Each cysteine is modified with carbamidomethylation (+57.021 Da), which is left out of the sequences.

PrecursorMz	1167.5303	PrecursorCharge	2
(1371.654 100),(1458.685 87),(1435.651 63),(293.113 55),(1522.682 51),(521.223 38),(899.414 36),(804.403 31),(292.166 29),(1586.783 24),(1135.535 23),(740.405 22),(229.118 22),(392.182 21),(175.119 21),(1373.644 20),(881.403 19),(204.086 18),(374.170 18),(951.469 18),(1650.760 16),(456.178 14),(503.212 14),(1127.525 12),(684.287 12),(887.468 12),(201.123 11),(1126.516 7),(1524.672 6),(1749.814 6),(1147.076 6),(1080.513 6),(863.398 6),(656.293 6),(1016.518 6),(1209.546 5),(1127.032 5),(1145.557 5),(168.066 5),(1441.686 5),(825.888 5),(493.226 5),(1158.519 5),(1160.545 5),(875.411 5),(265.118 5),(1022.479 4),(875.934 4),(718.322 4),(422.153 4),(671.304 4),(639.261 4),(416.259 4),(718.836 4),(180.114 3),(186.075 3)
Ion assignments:
mz,ion
175.119,y1 +R
416.259,y3 +LQ
804.403,y7
951.469,y8 +F
1080.513,y9 +E
1209.546,y10 +E
1435.651,y12 +PE
718.322,y12^2
1522.682,y13 +S
825.888,y14^2 +K
229.118,b2 +EV
392.182,b3 +Y
521.223,b4 +E
684.287,b5 +Y
899.414,b7 +KS
740.405,y7-CH4SO
887.468,y8-CH4SO
1016.518,y9-CH4SO
1145.557,y10-CH4SO
1371.654,y12-CH4SO
1458.685,y13-CH4SO
1586.783,y14-CH4SO
374.170,b3-H2O
503.212,b4-H2O
881.403,b7-H2O
201.123,a2
493.226,a4
656.293,a5
1135.535,precursor-CH4SO^2
1158.519,precursor-H2O^2
265.118,int. YE-CO
292.166,int. YK
293.113,int. YE
456.178,int. YEY
Plausible peptides:
1. EVYEYKSPEEEFPSGM(ox)LQR: 0.99
Mods: oxidation on M16
Chemical formula: C103H152N24O36S
Share of listed intensity explained: 84%
Bond coverage: 12 of 18
Taxon: Dreissena polymorpha
Stretches of unproven order: E1-V2, P8-E9, P13-M16, L17-Q18

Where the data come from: The analysed material came from Dreissena polymorpha. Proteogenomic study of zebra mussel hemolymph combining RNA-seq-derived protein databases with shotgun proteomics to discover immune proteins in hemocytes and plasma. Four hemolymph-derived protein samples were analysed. Digestion was done with trypsin. The data come from Q Exactive.